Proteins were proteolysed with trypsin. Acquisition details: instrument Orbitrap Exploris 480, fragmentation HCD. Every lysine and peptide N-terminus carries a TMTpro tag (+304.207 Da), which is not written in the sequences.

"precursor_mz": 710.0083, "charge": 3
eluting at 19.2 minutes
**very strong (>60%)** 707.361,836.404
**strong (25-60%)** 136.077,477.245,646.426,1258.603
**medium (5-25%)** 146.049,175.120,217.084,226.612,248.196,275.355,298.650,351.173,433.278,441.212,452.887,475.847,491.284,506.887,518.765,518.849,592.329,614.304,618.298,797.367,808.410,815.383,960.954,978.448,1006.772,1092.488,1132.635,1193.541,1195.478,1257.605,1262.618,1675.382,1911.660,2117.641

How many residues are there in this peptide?
16 residues long.

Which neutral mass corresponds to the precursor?
The expression (m/z − 1.00728) × 3 evaluates to 2127.003 Da.

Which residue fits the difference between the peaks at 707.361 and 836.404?
The spacing comes out at 129.043. That corresponds to glutamate (E), residue mass 129.043.

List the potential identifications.
GETDEVTNYNSHSSQR (0.99)

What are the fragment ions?
836.404 = b5, 707.361 = b4, 477.245 = y4, 136.077 = immonium Y, 1193.541 = y10, 1092.488 = y9, 175.120 = y1, 815.383 = y7, 978.448 = y8, 614.304 = y5, 592.329 = b3, 298.650 = y5-H2O++, 797.367 = y7-H2O, 808.410 = a5, 491.284 = b2, 351.173 = y6++, 217.084 = internal TD

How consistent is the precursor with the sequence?
Using the theoretical m/z of 710.0003, one obtains an error of +11.3 ppm.

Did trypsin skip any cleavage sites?
Count: 0.